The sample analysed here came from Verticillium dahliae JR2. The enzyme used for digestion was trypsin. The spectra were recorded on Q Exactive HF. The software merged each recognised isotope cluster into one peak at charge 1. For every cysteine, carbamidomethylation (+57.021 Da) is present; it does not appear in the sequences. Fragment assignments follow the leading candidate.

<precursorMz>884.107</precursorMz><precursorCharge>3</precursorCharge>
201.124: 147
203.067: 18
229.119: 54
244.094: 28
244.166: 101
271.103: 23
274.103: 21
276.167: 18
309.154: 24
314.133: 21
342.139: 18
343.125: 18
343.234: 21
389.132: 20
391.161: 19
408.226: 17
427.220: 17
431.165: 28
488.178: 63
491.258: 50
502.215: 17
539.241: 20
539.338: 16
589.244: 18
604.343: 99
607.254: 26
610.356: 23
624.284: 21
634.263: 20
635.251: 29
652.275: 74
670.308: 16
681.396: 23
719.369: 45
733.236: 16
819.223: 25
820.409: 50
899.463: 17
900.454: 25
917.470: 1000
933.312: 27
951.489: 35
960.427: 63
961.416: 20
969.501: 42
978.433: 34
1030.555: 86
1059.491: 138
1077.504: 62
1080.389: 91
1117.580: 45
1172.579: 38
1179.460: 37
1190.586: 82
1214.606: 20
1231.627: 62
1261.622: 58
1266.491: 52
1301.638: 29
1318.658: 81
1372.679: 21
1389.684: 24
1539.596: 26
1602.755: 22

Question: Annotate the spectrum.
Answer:
y(2) 276.17
y(4) 491.26
y(5) 604.34
y(6) 719.37
y(7) 820.41
y(8) 917.47
y(9) 1030.56
y(10) 1117.58
y(11) 1231.63
y(12) 1318.66
y(13) 1389.68
b(2) 244.09
b(3) 391.16
b(6) 652.28
b(10) 978.43
b(11) 1077.50
b(12) 1190.59
b(13) 1261.62
y(8)-H2O 899.46
y(11)-NH3 1214.61
y(12)-NH3 1301.64
y(13)-NH3 1372.68
b(5)-NH3 488.18
b(6)-H2O 634.26
b(6)-NH3 635.25
b(10)-H2O 960.43
b(10)-NH3 961.42
b(11)-H2O 1059.49
b(12)-H2O 1172.58
b(17)-H2O 1602.76
int. TV 201.12
int. DL 229.12
int. PTD 314.13
int. IPTD 427.22

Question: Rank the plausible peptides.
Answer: QDFGGFPAGTVLAASNSIPTDLSQTR
Reliability: very strong, 99%

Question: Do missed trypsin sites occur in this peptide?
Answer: Count: 0.

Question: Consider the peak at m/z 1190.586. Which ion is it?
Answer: The annotation at m/z 1190.586 is b(12), which stands for the first 12 residues (QDFGGFPAGTVL), charge 1+.

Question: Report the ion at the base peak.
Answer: m/z 917.470: y(8), the last 8 residues (PTDLSQTR), charge 1+.